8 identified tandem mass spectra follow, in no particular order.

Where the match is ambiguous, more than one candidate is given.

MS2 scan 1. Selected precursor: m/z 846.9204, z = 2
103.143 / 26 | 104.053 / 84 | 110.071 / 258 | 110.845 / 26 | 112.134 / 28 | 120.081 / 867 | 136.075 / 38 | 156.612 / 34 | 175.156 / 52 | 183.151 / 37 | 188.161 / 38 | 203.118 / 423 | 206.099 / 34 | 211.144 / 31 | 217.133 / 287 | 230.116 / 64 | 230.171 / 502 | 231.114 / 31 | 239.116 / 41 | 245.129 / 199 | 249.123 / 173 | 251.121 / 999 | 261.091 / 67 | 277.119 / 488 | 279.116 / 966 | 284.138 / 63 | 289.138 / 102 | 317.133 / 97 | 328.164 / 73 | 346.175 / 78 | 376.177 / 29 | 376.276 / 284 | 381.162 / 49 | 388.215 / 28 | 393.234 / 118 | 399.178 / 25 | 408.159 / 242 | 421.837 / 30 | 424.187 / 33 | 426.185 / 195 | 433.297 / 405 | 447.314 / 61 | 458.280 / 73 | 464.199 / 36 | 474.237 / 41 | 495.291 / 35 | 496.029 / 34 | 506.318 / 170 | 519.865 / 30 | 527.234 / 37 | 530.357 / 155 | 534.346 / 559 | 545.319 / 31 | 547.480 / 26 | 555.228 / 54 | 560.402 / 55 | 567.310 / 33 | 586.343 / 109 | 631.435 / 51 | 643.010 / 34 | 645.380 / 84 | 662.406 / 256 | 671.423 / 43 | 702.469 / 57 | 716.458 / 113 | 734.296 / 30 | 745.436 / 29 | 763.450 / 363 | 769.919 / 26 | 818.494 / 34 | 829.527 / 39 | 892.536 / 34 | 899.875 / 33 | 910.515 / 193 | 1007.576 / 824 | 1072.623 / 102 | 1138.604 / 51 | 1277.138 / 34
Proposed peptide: FMFEMPFTQTGK[TMT6plex]
Confidence in the match: 0.99
Calculated monoisotopic mass: 1691.8254 Da
Mass error: +0.5 ppm
Bond coverage: 10 of 11
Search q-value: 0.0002
Ion assignments: immonium M at 104.05, immonium F at 120.08, int. PF-28 at 217.13, int. TQ at 230.12, cleaved tag at 230.17, int. FT-18 at 231.11, int. PF at 245.13, int. FT at 249.12, a2 at 251.12, int. EM at 261.09, int. FE at 277.12, b2 at 279.12, int. PFT-18 at 328.16, int. PFT at 346.18, y1 at 376.28, int. MFE at 408.16, b3 at 426.19, y2 at 433.30, int. PFTQ at 474.24, y7-18(2+) at 495.29, a4 at 527.23, y3 at 534.35, b4 at 555.23, y4-17 at 645.38, y4 at 662.41, y5-18 at 745.44, y5 at 763.45, y6 at 910.52, y7 at 1007.58, y8 at 1138.60

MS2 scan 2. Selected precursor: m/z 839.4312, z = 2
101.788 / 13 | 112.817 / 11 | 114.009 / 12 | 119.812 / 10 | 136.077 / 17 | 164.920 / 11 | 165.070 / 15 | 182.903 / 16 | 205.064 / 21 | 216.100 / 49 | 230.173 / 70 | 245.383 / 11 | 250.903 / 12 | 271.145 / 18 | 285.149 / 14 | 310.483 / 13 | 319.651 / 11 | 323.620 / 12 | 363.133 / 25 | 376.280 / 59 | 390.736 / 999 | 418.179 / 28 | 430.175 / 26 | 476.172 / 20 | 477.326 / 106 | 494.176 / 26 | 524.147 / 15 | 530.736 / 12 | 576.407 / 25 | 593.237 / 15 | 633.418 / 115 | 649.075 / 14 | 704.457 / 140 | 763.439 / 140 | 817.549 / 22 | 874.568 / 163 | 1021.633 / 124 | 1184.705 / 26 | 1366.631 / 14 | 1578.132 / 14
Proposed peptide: TGGM[Oxidation]MYFGLAGVTK[TMT6plex]
Confidence in the match: 0.90
Lower-ranked matches: TGGMM[Oxidation]YFGLAGVTK[TMT6plex] (prob. 0.10)
The doubt is over which residue is modified.
Calculated monoisotopic mass: 1676.8469 Da
Mass error: +0.6 ppm
Bond coverage: 11 of 13
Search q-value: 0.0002
Ion assignments for the leading candidate: immonium Y at 136.08, b3 at 216.10, cleaved tag at 230.17, b4 at 363.13, y1 at 376.28, b5-18 at 476.17, y2 at 477.33, b5 at 494.18, y3 at 576.41, y4 at 633.42, y5 at 704.46, y6 at 817.55, y7 at 874.57, y8 at 1021.63, y9 at 1184.71

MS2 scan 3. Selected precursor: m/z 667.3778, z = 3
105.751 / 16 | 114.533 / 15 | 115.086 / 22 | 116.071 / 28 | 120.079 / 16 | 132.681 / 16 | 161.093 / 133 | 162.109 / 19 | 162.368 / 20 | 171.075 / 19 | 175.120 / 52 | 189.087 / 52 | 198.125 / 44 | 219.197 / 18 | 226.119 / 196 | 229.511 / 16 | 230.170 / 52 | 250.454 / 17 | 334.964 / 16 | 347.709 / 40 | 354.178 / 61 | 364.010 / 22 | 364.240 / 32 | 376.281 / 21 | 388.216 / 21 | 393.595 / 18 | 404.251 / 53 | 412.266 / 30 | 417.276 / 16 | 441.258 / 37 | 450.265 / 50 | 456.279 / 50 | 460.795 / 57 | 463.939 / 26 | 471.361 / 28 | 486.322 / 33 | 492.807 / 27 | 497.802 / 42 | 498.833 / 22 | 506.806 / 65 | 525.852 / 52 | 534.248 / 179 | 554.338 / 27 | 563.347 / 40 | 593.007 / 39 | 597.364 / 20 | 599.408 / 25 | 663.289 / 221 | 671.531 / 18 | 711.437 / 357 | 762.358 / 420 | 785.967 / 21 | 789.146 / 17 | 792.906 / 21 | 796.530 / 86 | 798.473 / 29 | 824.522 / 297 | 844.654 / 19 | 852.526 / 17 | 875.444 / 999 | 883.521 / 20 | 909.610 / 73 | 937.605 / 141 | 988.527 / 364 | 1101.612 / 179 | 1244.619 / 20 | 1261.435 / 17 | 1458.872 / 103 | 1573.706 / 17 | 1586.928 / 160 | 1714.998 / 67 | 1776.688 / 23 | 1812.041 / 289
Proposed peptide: TSPQQK[TMT6plex]LIIVEGC[Propionamide]QR
Confidence in the match: 0.99
Calculated monoisotopic mass: 1999.1087 Da
Mass error: +1.4 ppm
Bond coverage: 11 of 14
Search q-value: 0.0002
Ion assignments: a2 at 161.09, b2-18 at 171.08, y1 at 175.12, b2 at 189.09, int. PQ-28 at 198.13, int. PQ at 226.12, cleaved tag at 230.17, int. PQQ at 354.18, b6-18(2+) at 441.26, b6(2+) at 450.27, int. QK[TMT6plex] at 486.32, b7-18(2+) at 497.80, b7(2+) at 506.81, y4 at 534.25, b8-18(2+) at 554.34, b8(2+) at 563.35, int. QK[TMT6plex]L at 599.41, y5 at 663.29, int. PQQK[TMT6plex] at 711.44, y6 at 762.36, int. PQQK[TMT6plex]L at 824.52, y7 at 875.44, int. PQQK[TMT6plex]LI at 937.61, y8 at 988.53, y9 at 1101.61, y10 at 1458.87, y11 at 1586.93, y12 at 1715.00, y13 at 1812.04

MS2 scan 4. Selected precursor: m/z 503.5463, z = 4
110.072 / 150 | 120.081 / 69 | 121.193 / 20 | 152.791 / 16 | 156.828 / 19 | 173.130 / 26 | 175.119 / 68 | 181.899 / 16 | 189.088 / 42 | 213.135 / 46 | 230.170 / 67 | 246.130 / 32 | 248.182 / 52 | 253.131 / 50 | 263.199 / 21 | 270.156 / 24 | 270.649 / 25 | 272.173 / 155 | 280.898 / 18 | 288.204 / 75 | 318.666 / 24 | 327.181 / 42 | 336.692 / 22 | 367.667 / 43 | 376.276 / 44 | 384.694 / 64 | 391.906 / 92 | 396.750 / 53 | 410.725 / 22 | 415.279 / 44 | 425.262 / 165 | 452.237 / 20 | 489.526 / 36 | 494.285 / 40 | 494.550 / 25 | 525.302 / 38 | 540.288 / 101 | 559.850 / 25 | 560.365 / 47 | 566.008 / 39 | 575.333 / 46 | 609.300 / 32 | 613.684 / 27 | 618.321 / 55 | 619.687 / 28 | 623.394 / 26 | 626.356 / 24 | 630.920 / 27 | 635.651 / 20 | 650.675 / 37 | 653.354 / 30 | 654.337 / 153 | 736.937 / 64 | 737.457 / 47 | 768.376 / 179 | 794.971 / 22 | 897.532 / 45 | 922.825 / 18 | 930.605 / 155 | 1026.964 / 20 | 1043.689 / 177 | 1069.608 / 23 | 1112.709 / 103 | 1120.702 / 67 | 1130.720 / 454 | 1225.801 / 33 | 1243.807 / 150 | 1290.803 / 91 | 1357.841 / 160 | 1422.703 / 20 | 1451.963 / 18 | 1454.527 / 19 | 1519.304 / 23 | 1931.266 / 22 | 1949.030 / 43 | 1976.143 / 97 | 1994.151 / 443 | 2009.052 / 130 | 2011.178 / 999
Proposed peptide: [TMT6plex]-K[TMT6plex]LETLSLNNN[Deamidated]HLR
Confidence in the match: 0.95
Calculated monoisotopic mass: 2010.1628 Da
Mass error: -3.3 ppm
Bond coverage: 10 of 12
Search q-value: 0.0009
Ion assignments: immonium H at 110.07, y1 at 175.12, y3(2+) at 213.14, cleaved tag at 230.17, y4(2+) at 270.65, y2 at 288.20, y6(2+) at 384.69, b3(2+) at 415.28, y3 at 425.26, y4 at 540.29, b11(3+) at 575.33, y5 at 654.34, y6 at 768.38, b4 at 930.61, b5 at 1043.69, b6-18 at 1112.71, b6 at 1130.72, b7-18 at 1225.80, b7 at 1243.81, b8 at 1357.84, prec at 2011.18

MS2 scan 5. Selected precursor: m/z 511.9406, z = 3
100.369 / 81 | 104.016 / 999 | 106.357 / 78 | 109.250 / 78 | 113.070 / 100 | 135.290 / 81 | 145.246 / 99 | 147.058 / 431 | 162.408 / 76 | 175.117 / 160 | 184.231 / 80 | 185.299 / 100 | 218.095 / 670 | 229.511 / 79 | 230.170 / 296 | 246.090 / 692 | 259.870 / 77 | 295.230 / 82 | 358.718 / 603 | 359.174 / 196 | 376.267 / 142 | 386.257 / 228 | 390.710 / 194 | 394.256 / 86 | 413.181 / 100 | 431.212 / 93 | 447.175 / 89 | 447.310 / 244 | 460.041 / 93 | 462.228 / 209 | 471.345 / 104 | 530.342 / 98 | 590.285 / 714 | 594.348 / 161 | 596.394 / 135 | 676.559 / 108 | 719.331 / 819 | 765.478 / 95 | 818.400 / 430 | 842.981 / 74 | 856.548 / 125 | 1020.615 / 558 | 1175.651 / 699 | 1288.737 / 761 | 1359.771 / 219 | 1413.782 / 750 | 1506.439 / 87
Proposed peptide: C[Propionamide]AIK[TMT6plex]VEQSAER
Confidence in the match: 0.90
Calculated monoisotopic mass: 1532.8184 Da
Mass error: -12.0 ppm
Bond coverage: 8 of 10
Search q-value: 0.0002
Ion assignments: a1 at 147.06, y1 at 175.12, a2 at 218.10, cleaved tag at 230.17, b2 at 246.09, b4(2+) at 358.72, b3 at 359.17, y4 at 462.23, int. IK[TMT6plex] at 471.35, y5 at 590.29, y6 at 719.33, y7 at 818.40, y8 at 1175.65, y9 at 1288.74, y10 at 1359.77

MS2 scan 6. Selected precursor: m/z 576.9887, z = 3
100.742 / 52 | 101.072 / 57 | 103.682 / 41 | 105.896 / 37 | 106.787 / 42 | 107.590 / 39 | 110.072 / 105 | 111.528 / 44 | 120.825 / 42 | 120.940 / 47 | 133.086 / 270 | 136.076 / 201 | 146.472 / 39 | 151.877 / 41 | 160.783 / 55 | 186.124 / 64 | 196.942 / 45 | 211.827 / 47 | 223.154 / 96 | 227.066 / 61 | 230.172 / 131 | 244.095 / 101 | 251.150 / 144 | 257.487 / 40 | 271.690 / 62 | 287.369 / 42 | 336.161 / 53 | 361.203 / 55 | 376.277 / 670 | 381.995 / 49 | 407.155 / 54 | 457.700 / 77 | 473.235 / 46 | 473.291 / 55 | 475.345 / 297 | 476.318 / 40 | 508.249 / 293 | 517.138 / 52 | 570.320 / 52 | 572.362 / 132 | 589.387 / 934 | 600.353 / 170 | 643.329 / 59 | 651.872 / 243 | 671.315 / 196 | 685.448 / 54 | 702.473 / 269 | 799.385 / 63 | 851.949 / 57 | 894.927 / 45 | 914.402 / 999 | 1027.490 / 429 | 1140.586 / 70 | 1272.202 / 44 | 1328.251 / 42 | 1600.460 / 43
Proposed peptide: HLQEYQDLLNVK[TMT6plex]
Confidence in the match: 0.99
Calculated monoisotopic mass: 1727.9409 Da
Mass error: +1.9 ppm
Bond coverage: 9 of 11
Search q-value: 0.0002
Ion assignments: immonium Q at 101.07, immonium H at 110.07, immonium Y at 136.08, a2 at 223.15, cleaved tag at 230.17, int. QD at 244.10, b2 at 251.15, b5(2+) at 336.16, b3-18 at 361.20, y1 at 376.28, int. YQD at 407.16, b7(2+) at 457.70, y2 at 475.35, b4 at 508.25, y3-17 at 572.36, y3 at 589.39, b5 at 671.32, y4-17 at 685.45, y4 at 702.47, b6 at 799.39, b7 at 914.40, b8 at 1027.49

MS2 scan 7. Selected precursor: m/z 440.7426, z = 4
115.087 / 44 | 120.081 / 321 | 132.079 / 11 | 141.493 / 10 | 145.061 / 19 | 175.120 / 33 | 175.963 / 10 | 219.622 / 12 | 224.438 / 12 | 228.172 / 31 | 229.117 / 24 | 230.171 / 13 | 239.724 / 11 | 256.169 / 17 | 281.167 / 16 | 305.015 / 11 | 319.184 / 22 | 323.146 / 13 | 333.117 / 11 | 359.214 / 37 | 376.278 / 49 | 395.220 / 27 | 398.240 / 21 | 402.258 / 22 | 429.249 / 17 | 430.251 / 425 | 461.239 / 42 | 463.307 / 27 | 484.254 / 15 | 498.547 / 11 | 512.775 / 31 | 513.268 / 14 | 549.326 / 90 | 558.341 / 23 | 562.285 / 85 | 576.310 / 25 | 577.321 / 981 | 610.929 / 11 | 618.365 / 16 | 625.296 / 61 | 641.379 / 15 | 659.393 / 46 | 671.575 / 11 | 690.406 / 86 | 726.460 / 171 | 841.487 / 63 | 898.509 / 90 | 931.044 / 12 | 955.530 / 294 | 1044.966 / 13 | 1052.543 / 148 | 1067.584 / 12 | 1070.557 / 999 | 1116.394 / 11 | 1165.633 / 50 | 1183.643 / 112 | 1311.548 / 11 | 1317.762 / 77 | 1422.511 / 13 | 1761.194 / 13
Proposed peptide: [TMT6plex]-EAFLN[Deamidated]GGDGHK[TMT6plex]R
Confidence in the match: 0.90
Calculated monoisotopic mass: 1758.9419 Da
Mass error: -0.3 ppm
Bond coverage: 9 of 11
Ion assignments: immonium F at 120.08, y1 at 175.12, int. LN[Deamidated] at 229.12, cleaved tag at 230.17, y5(3+) at 281.17, y7(3+) at 319.18, b1 at 359.21, y9(3+) at 395.22, a2 at 402.26, b2 at 430.25, a3 at 549.33, b3 at 577.32, b4 at 690.41, y4 at 726.46, y5 at 841.49, y6 at 898.51, y7 at 955.53, y8-18 at 1052.54, y8 at 1070.56, y9-18 at 1165.63, y9 at 1183.64

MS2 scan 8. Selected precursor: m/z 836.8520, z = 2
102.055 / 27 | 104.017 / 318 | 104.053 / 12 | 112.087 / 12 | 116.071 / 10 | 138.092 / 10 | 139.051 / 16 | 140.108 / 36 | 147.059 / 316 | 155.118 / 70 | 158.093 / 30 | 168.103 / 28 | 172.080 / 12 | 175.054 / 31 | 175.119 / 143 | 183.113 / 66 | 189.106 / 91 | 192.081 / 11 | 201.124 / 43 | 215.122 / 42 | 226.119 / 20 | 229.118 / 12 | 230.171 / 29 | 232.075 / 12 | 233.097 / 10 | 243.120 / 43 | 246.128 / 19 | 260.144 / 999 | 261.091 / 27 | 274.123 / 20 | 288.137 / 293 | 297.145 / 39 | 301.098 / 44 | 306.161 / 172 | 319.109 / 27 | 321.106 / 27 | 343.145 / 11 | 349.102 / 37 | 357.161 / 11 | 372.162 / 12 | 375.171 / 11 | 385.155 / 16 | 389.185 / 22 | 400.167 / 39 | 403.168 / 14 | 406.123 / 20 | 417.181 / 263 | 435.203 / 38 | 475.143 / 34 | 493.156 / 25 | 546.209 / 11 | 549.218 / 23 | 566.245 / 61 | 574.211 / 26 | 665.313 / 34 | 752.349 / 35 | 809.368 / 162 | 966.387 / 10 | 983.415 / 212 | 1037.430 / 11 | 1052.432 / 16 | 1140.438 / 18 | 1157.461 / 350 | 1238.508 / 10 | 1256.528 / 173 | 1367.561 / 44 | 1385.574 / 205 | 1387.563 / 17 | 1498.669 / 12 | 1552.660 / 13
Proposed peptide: C[Propionamide]IEVC[Propionamide]C[Propionamide]GSVMEMR
Confidence in the match: 0.99
Calculated monoisotopic mass: 1671.6911 Da
Mass error: -1.0 ppm
Bond coverage: 12 of 12
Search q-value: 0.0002
Ion assignments: immonium E at 102.06, immonium M at 104.05, immonium R-17 at 112.09, a1 at 147.06, y1-17 at 158.09, y1 at 175.12, int. EV-28 at 201.12, int. EV at 229.12, int. C[Propionamide]G at 232.08, int. ME-28 at 233.10, int. VC[Propionamide]-28 at 246.13, a2 at 260.14, int. ME at 261.09, int. VC[Propionamide] at 274.12, b2 at 288.14, int. C[Propionamide]GS-18 at 301.10, y2 at 306.16, int. C[Propionamide]GS at 319.11, int. C[Propionamide]C[Propionamide]-28 at 321.11, int. C[Propionamide]C[Propionamide] at 349.10, int. GSVM at 375.17, int. EVC[Propionamide]-18 at 385.16, a3 at 389.19, int. EVC[Propionamide] at 403.17, int. C[Propionamide]C[Propionamide]G at 406.12, b3 at 417.18, y3 at 435.20, int. C[Propionamide]C[Propionamide]GS at 493.16, y4-17 at 549.22, y4 at 566.25, y5 at 665.31, y6 at 752.35, y7 at 809.37, y8-17 at 966.39, y8 at 983.42, y9-17 at 1140.44, y9 at 1157.46, b10 at 1238.51, y10 at 1256.53, b11 at 1367.56, y11 at 1385.57, y12 at 1498.67

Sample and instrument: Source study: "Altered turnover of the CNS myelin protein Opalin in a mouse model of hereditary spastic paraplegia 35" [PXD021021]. Species of origin: Mus musculus. For digestion, trypsin was used. The mass spectrometer was LTQ Orbitrap Velos. Peaks come from MaxQuant's processed lists, in which most multiply charged fragments are given as 1+.